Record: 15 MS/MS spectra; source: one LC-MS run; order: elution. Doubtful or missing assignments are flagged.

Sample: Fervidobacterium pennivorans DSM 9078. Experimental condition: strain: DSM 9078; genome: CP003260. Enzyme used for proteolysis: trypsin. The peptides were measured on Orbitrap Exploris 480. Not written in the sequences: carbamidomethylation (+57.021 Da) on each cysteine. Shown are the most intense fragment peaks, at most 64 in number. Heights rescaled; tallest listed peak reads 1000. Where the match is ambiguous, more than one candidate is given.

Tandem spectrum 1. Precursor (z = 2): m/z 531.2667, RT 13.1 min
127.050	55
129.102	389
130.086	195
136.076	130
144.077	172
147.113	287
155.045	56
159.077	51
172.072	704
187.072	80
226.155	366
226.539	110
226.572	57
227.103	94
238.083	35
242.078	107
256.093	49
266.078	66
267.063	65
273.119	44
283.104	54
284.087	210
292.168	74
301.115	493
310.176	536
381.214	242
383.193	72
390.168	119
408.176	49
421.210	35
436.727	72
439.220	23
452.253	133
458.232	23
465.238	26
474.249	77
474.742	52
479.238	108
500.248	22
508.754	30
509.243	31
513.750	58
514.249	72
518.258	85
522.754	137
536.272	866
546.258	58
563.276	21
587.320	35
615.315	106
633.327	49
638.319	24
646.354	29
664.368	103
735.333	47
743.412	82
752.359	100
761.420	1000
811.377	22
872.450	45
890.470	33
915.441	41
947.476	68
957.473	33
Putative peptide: NGEPKPEYK (0.99)
Elemental formula: C47H72N12O16; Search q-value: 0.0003; Taxon: Fervidobacterium pennivorans; Residues whose order the peaks leave open: none
Peak annotations: 129.102 y1-H2O | 130.086 y1-NH3 | 136.076 imm(Y) | 144.077 a2 | 147.113 y1 | 155.045 b2-NH3 | 159.077 internal GE-CO | 172.072 b2 | 187.072 internal GE | 226.155 internal PK | 227.103 internal EP | 273.119 a3 | 283.104 b3-H2O | 284.087 b3-NH3 | 292.168 y2-H2O | 301.115 b3 | 310.176 y2 | 381.214 y6²⁺ | 390.168 internal PEY | 421.210 y3-H2O | 436.727 y7-H2O²⁺ | 439.220 y3 | 452.253 internal EPKP | 465.238 y8-H2O²⁺ | 474.249 y8²⁺ | 518.258 y4-H2O | 522.754 precursor-NH3²⁺ | 536.272 y4 | 615.315 internal PKPEY | 646.354 y5-H2O | 664.368 y5 | 735.333 b7-NH3 | 743.412 y6-H2O | 752.359 b7 | 761.420 y6 | 872.450 y7-H2O | 890.470 y7 | 947.476 y8

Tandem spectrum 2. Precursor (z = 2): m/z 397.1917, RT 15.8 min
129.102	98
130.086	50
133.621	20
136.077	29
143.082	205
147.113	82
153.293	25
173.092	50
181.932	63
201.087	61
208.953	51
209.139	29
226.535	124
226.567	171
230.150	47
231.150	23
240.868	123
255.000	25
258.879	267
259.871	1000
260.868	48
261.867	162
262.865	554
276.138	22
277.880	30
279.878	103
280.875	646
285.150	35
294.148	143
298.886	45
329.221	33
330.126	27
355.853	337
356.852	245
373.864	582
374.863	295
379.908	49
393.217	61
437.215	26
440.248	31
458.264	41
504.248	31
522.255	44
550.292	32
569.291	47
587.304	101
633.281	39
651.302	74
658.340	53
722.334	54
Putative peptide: AAEEVM[Oxidation]K (0.90)
Elemental formula: C32H56N8O13S; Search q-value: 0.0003; Taxon: Fervidobacterium pennivorans; Residues whose order the peaks leave open: none
Peak annotations: 129.102 y1-H2O | 130.086 y1-NH3 | 143.082 b2 | 147.113 y1 | 230.150 y2-CH4SO | 276.138 y2-H2O | 294.148 y2 | 329.221 y3-CH4SO | 393.217 y3 | 458.264 y4-CH4SO | 504.248 y4-H2O | 522.255 y4 | 587.304 y5-CH4SO | 651.302 y5 | 658.340 y6-CH4SO | 722.334 y6

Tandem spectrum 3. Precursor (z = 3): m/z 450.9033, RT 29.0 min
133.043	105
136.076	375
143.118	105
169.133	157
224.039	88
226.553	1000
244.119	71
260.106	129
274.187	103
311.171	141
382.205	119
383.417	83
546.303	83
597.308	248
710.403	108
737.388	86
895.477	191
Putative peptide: VCPVNAIHGEVR (0.90)
Elemental formula: C57H95N19O17S; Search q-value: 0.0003; Taxon: Fervidobacterium pennivorans; Residues whose order the peaks leave open: V1-C2, P3-V4, N5-A6, H8-E10, V11-R12
Peak annotations: 133.043 imm(C(cam)) | 260.106 b2 | 274.187 y2 | 311.171 internal PVN | 546.303 y10²⁺ | 597.308 y5 | 710.403 y6 | 895.477 y8

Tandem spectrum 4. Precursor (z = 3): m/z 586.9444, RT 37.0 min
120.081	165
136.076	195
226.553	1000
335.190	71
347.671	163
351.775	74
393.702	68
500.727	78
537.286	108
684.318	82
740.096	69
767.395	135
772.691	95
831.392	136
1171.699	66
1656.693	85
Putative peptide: M[Oxidation]PVHVNYAFM[Oxidation]TSTTK (0.90)
Elemental formula: C77H119N19O24S2; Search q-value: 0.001; Taxon: Fervidobacterium pennivorans; Residues whose order the peaks leave open: M1-N6, Y7-A8, T11-K15
Peak annotations: 120.081 imm(F) | 136.076 imm(Y) | 347.671 b6²⁺ | 537.286 y5 | 684.318 y6 | 767.395 y7-CH4SO | 831.392 y7

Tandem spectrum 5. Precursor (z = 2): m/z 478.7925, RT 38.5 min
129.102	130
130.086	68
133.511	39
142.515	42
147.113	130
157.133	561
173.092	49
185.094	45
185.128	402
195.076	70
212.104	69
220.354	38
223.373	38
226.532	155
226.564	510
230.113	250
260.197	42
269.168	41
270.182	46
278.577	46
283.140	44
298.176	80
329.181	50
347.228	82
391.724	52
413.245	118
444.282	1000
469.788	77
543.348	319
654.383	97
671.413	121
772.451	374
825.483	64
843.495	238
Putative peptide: LATQVPSIK (0.99)
Elemental formula: C43H77N11O13; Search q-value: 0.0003; Taxon: Fervidobacterium pennivorans; Residues whose order the peaks leave open: none
Peak annotations: 129.102 y1-H2O | 130.086 y1-NH3 | 147.113 y1 | 157.133 a2 | 173.092 internal AT | 185.094 internal PS | 185.128 b2 | 212.104 internal TQ-H2O | 230.113 internal TQ | 260.197 y2 | 298.176 internal PSI | 329.181 internal TQV | 347.228 y3 | 413.245 y8-H2O²⁺ | 444.282 y4 | 469.788 precursor-H2O²⁺ | 543.348 y5 | 654.383 y6-NH3 | 671.413 y6 | 772.451 y7 | 825.483 y8-H2O | 843.495 y8

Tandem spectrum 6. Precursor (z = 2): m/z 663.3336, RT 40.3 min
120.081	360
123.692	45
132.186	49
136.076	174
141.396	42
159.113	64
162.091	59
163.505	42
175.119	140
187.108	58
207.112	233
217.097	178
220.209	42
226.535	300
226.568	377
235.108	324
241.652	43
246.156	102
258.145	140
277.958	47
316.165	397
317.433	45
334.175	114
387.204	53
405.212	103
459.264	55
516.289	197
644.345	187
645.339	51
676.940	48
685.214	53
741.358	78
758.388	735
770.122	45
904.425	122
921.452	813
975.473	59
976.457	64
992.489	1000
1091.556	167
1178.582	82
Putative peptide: FSVAYNQGNVAR (0.99)
Elemental formula: C58H88N18O18; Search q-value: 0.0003; Taxon: Fervidobacterium pennivorans; Residues whose order the peaks leave open: N9-V10
Peak annotations: 120.081 imm(F) | 136.076 imm(Y) | 159.113 internal SV-CO | 175.119 y1 | 187.108 internal SV | 207.112 a2 | 217.097 b2-H2O | 235.108 b2 | 246.156 y2 | 258.145 internal SVA | 316.165 b3-H2O | 334.175 b3 | 387.204 b4-H2O | 405.212 b4 | 459.264 y4 | 516.289 y5 | 644.345 y6 | 741.358 y7-NH3 | 758.388 y7 | 904.425 y8-NH3 | 921.452 y8 | 975.473 y9-NH3 | 992.489 y9 | 1091.556 y10 | 1178.582 y11

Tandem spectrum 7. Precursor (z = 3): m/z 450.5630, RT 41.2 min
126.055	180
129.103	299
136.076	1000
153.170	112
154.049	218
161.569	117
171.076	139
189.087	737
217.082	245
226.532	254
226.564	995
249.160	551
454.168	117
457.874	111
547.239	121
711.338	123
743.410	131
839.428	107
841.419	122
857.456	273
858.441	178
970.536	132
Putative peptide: SEYLNTGKYFK (0.90)
Elemental formula: C63H92N14O19; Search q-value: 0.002; Taxon: Fervidobacterium pennivorans; Residues whose order the peaks leave open: S1-E2, T6-K11
Peak annotations: 129.103 y1-H2O | 136.076 imm(Y) | 189.087 a2 | 217.082 b2 | 743.410 y6 | 839.428 y7-H2O | 857.456 y7 | 970.536 y8

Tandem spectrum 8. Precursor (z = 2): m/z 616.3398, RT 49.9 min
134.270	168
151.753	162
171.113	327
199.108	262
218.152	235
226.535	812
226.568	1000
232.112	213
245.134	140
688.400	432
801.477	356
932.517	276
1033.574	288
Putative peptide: TPTMLSGNVIAK (0.90)
Elemental formula: C53H94N14O17S; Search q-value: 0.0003; Taxon: Fervidobacterium pennivorans; Residues whose order the peaks leave open: T1-P2, S6-I10, A11-K12
Peak annotations: 171.113 a2 | 199.108 b2 | 218.152 y2 | 245.134 internal ML | 688.400 y7 | 801.477 y8 | 932.517 y9 | 1033.574 y10

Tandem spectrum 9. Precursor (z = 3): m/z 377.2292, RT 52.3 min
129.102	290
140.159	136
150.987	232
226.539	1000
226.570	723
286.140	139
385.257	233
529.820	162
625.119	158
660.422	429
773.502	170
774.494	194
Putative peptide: AGDILFKPLR (0.90)
Elemental formula: C53H88N14O13; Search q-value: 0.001; Taxon: Fervidobacterium pennivorans; Residues whose order the peaks leave open: G2-I4, F6-K7, P8-R10
Peak annotations: 286.140 internal GDI | 385.257 y3 | 529.820 y9²⁺ | 660.422 y5 | 773.502 y6

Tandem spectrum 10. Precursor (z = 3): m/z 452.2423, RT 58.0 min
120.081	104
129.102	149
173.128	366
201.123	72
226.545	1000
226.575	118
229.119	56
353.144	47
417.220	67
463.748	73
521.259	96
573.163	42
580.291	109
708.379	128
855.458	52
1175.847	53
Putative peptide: SLIDAFKYQNR (0.99)
Elemental formula: C61H95N17O18; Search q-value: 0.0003; Taxon: Fervidobacterium pennivorans; Residues whose order the peaks leave open: S1-L2, Q9-R11
Peak annotations: 120.081 imm(F) | 173.128 a2 | 201.123 b2 | 229.119 internal ID | 417.220 y3 | 463.748 y7²⁺ | 521.259 y8²⁺ | 580.291 y4 | 708.379 y5 | 855.458 y6

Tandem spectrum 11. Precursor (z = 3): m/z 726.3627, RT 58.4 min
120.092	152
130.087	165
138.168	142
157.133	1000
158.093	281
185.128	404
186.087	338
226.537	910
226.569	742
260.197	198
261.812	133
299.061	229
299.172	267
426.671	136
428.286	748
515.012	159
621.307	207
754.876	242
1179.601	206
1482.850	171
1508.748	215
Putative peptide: AINAGQNPTMMDVYKDPALK (0.90)
Elemental formula: C94H153N25O30S2; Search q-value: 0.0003; Taxon: Fervidobacterium pennivorans; Residues whose order the peaks leave open: A1-I2, A4-N7, P8-M10, M11-D16, P17-A18, L19-K20
Peak annotations: 130.087 y1-NH3 | 157.133 a2 | 158.093 internal NA-CO | 185.128 b2 | 186.087 internal NA | 260.197 y2 | 299.172 b3 | 428.286 y4 | 754.876 y13²⁺ | 1179.601 y10 | 1508.748 y13

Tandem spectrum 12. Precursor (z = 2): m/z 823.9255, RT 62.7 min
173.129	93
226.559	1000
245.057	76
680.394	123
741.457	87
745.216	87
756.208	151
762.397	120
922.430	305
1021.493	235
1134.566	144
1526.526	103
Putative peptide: SLGPSALVCATEVNTK (0.90)
Elemental formula: C69H119N19O25S; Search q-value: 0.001; Taxon: Fervidobacterium pennivorans; Residues whose order the peaks leave open: S1-A6, A10-K16
Peak annotations: 173.129 a2 | 762.397 y7 | 922.430 y8 | 1021.493 y9 | 1134.566 y10

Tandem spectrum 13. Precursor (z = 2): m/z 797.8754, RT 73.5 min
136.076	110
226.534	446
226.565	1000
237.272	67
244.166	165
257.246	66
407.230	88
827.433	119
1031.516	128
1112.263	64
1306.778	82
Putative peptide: IGDDYGFGTYVYPK (0.90)
Elemental formula: C76H103N15O23; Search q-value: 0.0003; Taxon: Fervidobacterium pennivorans; Residues whose order the peaks leave open: I1-Y5, G6-F7, G8-V11, P13-K14
Peak annotations: 136.076 imm(Y) | 244.166 y2 | 407.230 y3 | 827.433 y7 | 1031.516 y9

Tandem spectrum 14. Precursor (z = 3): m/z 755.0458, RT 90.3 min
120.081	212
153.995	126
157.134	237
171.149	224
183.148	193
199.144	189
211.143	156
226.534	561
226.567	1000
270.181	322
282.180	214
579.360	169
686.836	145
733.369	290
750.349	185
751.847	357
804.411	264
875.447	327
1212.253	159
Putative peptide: VVAVIGEIMSGNSMAAGELAESK (0.60); else something else (0.40)
Peak annotations: 171.149 a2 | 199.144 b2 | 270.181 b3 | 733.369 y7 | 804.411 y8 | 875.447 y9

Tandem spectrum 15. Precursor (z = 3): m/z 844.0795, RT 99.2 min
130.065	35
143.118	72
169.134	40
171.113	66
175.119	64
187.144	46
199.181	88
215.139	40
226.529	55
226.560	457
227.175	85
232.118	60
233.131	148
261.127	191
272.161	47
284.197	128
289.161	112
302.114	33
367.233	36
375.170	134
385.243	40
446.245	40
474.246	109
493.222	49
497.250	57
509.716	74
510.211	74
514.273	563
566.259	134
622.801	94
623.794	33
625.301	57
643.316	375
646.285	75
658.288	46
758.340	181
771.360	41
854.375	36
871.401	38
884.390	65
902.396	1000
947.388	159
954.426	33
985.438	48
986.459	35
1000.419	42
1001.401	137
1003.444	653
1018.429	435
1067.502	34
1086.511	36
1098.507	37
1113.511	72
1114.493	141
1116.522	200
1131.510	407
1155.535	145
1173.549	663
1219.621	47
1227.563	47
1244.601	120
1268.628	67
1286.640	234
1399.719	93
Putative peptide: M[Oxidation]LNVGDWDAIIIGLTGSDEPQGGR (0.99)
Elemental formula: C108H172N30O38S; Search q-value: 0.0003; Taxon: Fervidobacterium pennivorans; Residues whose order the peaks leave open: M1-L2, V4-D6, W7-D8, G16-S17, P20-Q21
Peak annotations: 143.118 internal IG-CO | 171.113 internal IG | 175.119 y1 | 187.144 internal LT-CO | 199.181 internal II-CO | 215.139 internal LT | 227.175 internal II | 233.131 a2 | 261.127 b2 | 272.161 internal GLT | 284.197 internal IIG | 289.161 y3 | 302.114 internal DW | 375.170 b3 | 385.243 internal IGLT | 493.222 y10-H2O²⁺ | 497.250 y5-NH3 | 514.273 y5 | 625.301 y6-H2O | 643.316 y6 | 646.285 b6 | 758.340 y7 | 884.390 y9-H2O | 902.396 y9 | 947.388 b8 | 954.426 b9-CH4SO | 985.438 y10-H2O | 1000.419 b9-H2O | 1001.401 b9-NH3 | 1003.444 y10 | 1018.429 b9 | 1098.507 y11-H2O | 1113.511 b10-H2O | 1114.493 b10-NH3 | 1116.522 y11 | 1131.510 b10 | 1155.535 y12-H2O | 1173.549 y12 | 1227.563 b11-NH3 | 1244.601 b11 | 1268.628 y13-H2O | 1286.640 y13 | 1399.719 y14